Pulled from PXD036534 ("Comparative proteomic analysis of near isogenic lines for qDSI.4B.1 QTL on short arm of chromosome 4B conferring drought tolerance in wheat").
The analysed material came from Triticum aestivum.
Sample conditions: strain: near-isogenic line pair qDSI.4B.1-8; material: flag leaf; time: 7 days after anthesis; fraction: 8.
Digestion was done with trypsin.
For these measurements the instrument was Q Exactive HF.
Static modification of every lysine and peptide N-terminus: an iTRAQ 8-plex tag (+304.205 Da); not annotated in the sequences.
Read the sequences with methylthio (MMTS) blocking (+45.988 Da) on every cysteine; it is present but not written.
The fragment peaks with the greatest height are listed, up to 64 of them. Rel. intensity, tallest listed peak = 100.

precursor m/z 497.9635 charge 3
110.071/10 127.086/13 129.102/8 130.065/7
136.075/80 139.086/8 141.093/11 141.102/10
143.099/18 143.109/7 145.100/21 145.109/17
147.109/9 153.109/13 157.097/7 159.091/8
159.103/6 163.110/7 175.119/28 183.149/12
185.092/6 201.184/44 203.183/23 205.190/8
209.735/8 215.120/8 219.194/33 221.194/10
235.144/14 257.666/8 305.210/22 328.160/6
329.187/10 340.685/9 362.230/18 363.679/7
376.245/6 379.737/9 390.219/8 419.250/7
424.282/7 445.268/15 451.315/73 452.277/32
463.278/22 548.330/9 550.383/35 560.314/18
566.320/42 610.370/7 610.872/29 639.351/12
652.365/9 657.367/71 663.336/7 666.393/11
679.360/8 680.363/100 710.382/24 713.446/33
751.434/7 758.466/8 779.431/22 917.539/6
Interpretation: FNNVYVK (0.99)
Error: -1.3 ppm | Cleavages seen: 6 of 6 | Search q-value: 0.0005 | Measured neutral mass: 1490.869 Da
Assignments: 136.08 [imm(Y)]; 305.21 [tag ion]; 328.16 [int. NNV]; 424.28 [a1]; 451.32 [y1]; 452.28 [b1]; 550.38 [y2]; 566.32 [b2]; 652.37 [a3]; 663.34 [b3-NH3]; 680.36 [b3]; 713.45 [y3]; 751.43 [a4]; 779.43 [b4]